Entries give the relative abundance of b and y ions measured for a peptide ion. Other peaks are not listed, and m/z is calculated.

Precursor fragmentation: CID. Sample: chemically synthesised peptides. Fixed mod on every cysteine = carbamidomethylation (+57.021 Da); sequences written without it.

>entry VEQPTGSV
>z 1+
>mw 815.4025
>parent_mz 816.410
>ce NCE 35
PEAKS
357.1768|3 b3+,454.2296|3 b4+,460.2402|100 y5+,555.2773|6 b5+,588.2988|31 y6+,612.2988|19 b6+,699.3308|41 b7+

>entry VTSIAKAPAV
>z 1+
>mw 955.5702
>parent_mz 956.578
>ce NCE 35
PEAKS
401.2395|1 b4+,472.2766|9 b5+,485.3082|2 y5+,556.3453|2 y6+,600.3715|12 b6+,671.4086|100 b7+,768.4614|2 b8+,839.4985|8 b9+

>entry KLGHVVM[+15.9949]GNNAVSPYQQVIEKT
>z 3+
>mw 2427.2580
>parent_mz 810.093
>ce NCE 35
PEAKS
248.1605|4 y2+,359.2107|4 y6++,377.2031|7 y3+,436.2667|4 b4+,490.2871|11 y4+,504.7717|4 y8++,533.7767|11 b10++,535.3351|7 b5+,
553.2980|32 y9++,569.2953|48 b11++,589.3555|7 y5+,596.8140|23 y10++,618.8295|100 b12++,634.4035|9 b6+,646.3483|7 y11++,662.3455|77 b13++,
681.8668|4 y12++,710.8719|5 b14++,717.4141|12 y6+,738.8883|5 y13++,781.4389|12 b7+,792.4036|39 b15++,795.9097|11 y14++,824.4205|4 y15++,
838.4604|2 b8+,845.4727|5 y7+,856.4329|12 b16++,897.9382|5 y16++,920.4622|14 b17++,947.4724|14 y17++,952.5033|5 b9+,969.9963|25 b18++,
997.0066|5 y18++,1008.5360|4 y8+,1026.5385|66 b19++,1065.5360|2 y19++,1066.5463|4 b10+,1091.0597|84 b20++,1094.0468|2 y20++,1105.5887|62 y9+,
1137.5834|7 b11+,1150.5889|4 y21++,1155.1072|4 b21++,1192.6208|91 y10+,1236.6517|20 b12+,1291.6892|16 y11+,1323.6838|9 b13+,1362.7263|2 y12+

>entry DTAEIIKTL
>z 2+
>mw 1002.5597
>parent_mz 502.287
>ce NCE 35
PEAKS
217.0819|12 b2+,233.1496|66 y2+,288.1190|5 b3+,361.2445|78 y3+,386.2160|9 b7++,394.2498|10 y7++,417.1616|38 b4+,436.7398|26 b8++,
444.7737|3 y8++,474.3286|74 y4+,530.2457|58 b5+,587.4127|49 y5+,643.3297|100 b6+,716.4553|33 y6+,771.4247|48 b7+,787.4924|35 y7+,
872.4724|49 b8+

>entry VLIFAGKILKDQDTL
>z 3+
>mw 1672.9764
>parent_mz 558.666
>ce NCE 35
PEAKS
213.1598|9 b2+,233.1496|1 y2+,326.2438|3 b3+,473.3122|2 b4+,478.3206|2 b9++,537.3137|3 y9++,542.3680|1 b10++,544.3494|2 b5+,
565.8244|1 y10++,601.3708|6 b6+,663.9108|1 b12++,674.8772|18 y12++,719.3570|2 y6+,721.4243|8 b13++,731.4192|100 y13++,771.9481|37 b14++,
842.5499|2 b8+,955.6339|3 b9+

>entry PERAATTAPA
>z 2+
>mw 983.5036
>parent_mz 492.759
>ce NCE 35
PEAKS
187.1077|38 y2+,258.1448|3 y3+,313.6665|1 b6++,364.1903|1 b7++,399.7089|4 b8++,448.2352|12 b9++,454.2408|2 b4+,460.2402|2 y5+,
525.2780|3 b5+,626.3256|3 b6+,727.3734|6 b7+,798.4105|100 b8+

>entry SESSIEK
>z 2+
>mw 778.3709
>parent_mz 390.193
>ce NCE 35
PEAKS
147.1128|3 y1+,217.0819|43 b2+,276.1554|2 y2+,304.1139|2 b3+,346.6767|3 y6++,476.2715|6 y4+,563.3035|100 y5+,633.2726|2 b6+,
692.3461|2 y6+

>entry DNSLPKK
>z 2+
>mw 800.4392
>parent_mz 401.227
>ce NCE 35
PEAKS
147.1128|22 y1+,230.0771|35 b2+,243.1759|7 y4++,275.2078|4 y2+,286.6920|4 y5++,317.1092|21 b3+,328.1741|3 b6++,343.7134|100 y6++,
372.2605|70 y3+,430.1932|5 b4+,485.3446|27 y4+,527.2460|3 b5+,572.3766|68 y5+,655.3409|14 b6+,686.4196|1 y6+

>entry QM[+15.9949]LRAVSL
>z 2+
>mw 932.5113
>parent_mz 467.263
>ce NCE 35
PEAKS
219.1339|100 y2+,358.1996|19 b6++,401.7156|31 b7++,545.3406|12 y5+,658.4246|12 y6+,715.3920|31 b6+

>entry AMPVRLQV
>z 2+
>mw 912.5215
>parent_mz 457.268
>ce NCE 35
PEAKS
203.0849|7 b2+,356.2292|100 y6++,399.2061|7 b4+,711.4512|27 y6+

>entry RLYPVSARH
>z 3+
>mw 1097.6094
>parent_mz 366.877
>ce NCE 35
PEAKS
135.5999|1 b2++,156.0768|5 y1+,192.1111|1 y3++,235.6271|15 y4++,265.6579|47 b4++,270.1924|2 b2+,312.1779|3 y2+,315.1921|6 b5++,
333.6877|8 y6++,358.7081|5 b6++,383.2150|10 y3+,433.2558|79 b3+,470.2470|100 y4+,472.2773|18 b8++,530.3085|5 b4+,569.3154|5 y5+,
629.3770|8 b5+

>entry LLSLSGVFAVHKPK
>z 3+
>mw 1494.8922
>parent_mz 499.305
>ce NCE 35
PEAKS
227.1754|10 b2+,535.3113|7 y10++,591.8533|3 y11++,626.8743|6 b12++,635.3693|100 y12++,691.9114|7 y13++

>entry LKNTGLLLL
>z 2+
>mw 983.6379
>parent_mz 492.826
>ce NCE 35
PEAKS
242.1863|15 b2+,245.1860|52 y2+,356.2292|9 b3+,358.2700|40 y3+,370.7369|10 b7++,427.2789|89 b8++,436.2842|14 y8++,457.2769|20 b4+,
471.3541|28 y4+,514.2984|9 b5+,528.3755|14 y5+,627.3824|55 b6+,629.4232|7 y6+,740.4665|100 b7+,743.4662|18 y7+,853.5505|53 b8+,
871.5612|6 y8+

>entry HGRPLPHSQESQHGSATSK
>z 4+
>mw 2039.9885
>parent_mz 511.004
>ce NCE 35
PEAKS
147.1128|1 y1+,195.0876|3 b2+,234.1448|4 y2+,281.1664|4 b5++,294.8279|3 b8+++,329.6928|7 b6++,335.1925|9 y3+,337.5141|3 b9+++,
344.1747|34 y7++,351.1888|4 b3+,380.5284|8 b10+++,398.2223|34 b7++,406.2296|5 y4+,409.5390|8 b11+++,416.1935|8 y12+++,441.7383|20 b8++,
448.2415|9 b4+,451.7200|29 y9++,493.2617|100 y5+,494.2307|36 y14+++,497.9115|78 b13+++,505.7676|19 b9++,516.9186|9 b14+++,531.9254|10 y15+++,
545.9293|19 b15+++,550.2831|75 y6+,561.3256|16 b5+,564.2763|10 y16+++,570.2889|41 b10++,580.2706|7 y11++,603.2910|11 b17+++,613.8049|31 b11++,
623.7866|43 y12++,632.3016|47 b18+++,635.3171|36 y18+++,658.3784|3 b6+,677.8342|79 b12++,687.3420|32 y7+,692.3160|9 y13++,740.8424|1 y14++,
746.3636|4 b13++,795.4373|7 b7+,845.9108|3 y16++,853.9089|2 b16++,902.4326|3 y9+